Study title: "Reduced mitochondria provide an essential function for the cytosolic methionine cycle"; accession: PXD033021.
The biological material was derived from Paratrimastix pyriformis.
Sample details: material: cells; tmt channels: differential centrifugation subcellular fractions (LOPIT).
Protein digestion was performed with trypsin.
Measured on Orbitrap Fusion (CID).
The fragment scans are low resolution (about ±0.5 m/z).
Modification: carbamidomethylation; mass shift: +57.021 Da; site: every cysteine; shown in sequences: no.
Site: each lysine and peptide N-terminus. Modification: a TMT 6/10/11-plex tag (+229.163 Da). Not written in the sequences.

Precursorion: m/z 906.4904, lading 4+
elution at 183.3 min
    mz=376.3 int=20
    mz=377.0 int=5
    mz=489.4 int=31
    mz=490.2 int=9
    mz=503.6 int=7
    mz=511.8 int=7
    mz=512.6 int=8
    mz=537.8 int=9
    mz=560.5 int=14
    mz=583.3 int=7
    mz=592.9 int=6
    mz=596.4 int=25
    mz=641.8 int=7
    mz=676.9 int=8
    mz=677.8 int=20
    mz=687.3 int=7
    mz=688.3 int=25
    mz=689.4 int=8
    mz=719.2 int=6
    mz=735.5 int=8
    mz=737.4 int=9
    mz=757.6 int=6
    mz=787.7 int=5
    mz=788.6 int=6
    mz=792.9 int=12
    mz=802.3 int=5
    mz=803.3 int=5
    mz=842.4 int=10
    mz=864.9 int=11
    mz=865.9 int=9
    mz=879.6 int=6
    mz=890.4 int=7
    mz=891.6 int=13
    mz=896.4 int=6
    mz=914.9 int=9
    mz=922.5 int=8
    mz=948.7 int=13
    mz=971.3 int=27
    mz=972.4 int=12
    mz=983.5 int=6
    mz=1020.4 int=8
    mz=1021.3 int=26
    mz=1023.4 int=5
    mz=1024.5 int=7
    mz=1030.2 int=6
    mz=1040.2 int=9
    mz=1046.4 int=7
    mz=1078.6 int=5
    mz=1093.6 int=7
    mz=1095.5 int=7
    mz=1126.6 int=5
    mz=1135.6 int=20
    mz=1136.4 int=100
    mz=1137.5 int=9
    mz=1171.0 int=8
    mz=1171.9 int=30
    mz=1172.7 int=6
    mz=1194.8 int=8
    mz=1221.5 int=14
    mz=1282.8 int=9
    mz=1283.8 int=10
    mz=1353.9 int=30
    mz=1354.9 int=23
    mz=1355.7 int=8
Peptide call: FM(ox)NVGQTCVAPDYVLVDPSIEAALVQALK, confident, 99%
Mods: oxidation on M2; Monoisotopic mass: 3621.9192 Da; Error: +3.7 ppm; Backbone bonds with an ion: 13 of 28; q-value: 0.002; Source protein: Aldehyde dehydrogenase (PAPYR_6856, A0ABQ8UEA7); Location: 358-386; Species: Paratrimastix pyriformis; Neutral mass: 3621.932 Da
Fragment ions: y2 = 489.4; b10 or y11-H2O = 1353.9; y9 = 1171.9; b15++ = 971.3; y4 = 688.3; y19++ = 1135.6; y1 = 376.3; y3 = 560.5; y14++ = 842.4; b14++ = 914.9; b9 = 1282.8; y2 iso1 = 490.2; b4 = 737.4; b6 = 922.5; y4 iso1 = 689.4; y9 iso1 = 1172.7; y5 = 787.7; b7 = 1023.4